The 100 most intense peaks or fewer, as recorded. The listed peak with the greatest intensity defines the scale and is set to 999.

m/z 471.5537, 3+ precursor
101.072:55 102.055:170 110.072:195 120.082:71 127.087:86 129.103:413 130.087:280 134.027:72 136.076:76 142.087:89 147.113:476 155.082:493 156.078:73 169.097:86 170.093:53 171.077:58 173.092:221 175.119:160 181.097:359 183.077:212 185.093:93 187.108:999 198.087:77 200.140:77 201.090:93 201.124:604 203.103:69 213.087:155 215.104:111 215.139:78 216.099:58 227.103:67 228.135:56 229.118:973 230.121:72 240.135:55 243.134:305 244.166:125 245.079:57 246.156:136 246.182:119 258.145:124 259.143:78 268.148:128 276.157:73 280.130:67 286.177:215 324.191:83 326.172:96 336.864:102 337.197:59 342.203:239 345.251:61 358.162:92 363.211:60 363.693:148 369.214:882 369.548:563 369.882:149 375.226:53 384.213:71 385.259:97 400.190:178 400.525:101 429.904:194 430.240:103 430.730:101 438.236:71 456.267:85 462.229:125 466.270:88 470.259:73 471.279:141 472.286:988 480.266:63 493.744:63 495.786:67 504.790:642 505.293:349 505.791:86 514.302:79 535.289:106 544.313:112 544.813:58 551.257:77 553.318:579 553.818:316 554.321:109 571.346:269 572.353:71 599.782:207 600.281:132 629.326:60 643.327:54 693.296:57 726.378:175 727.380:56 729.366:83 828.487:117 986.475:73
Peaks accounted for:
y1 147.113
y2 276.157
y3 375.226
y5 643.327
y8 986.475
y8(2+) 493.744
y9(2+) 551.257
y10(2+) 599.782
y10(3+) 400.190
b2 215.104
y1-18 129.103
y1-17 130.087
y2-18 258.145
a2 187.108
immonium Q 101.072
immonium E 102.055
immonium H 110.072
y10(3+) 13C 400.525
y10(2+) 13C 600.281
What it could be:
* DVPDSQQHMVEK - secure
Monoisotopic mass: 1411.6402 Da
Error: -0.6 ppm
Explained intensity: 22%
Bonds covered: 7 of 11
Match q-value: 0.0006

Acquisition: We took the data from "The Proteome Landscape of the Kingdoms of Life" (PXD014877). Protease for the digest: trypsin. Instrument used: Q Exactive. Fragmentation used: HCD.